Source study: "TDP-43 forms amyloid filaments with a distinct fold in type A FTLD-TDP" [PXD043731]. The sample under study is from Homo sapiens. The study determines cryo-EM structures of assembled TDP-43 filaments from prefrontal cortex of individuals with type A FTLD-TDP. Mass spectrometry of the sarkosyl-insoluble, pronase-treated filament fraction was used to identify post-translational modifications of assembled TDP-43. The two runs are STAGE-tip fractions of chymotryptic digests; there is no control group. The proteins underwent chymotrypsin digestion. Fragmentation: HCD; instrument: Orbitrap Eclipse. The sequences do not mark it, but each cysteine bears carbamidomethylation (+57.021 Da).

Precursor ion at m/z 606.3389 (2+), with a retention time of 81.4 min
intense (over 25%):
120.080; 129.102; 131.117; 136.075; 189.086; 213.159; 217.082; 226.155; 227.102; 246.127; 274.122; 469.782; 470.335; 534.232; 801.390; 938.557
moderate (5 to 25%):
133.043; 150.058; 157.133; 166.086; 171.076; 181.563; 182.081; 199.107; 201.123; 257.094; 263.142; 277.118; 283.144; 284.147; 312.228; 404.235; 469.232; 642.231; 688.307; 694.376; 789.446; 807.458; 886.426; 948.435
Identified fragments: 470.335 is y4; 938.557 is y8; 469.782 is y8^2+; 274.122 is b2 +LC; 246.127 is a2; 469.232 is internal PEIE; 694.376 is internal PEIEPK; 133.043 is immonium C(cam)
Best hit: LCPEIEPKLL, probability 0.60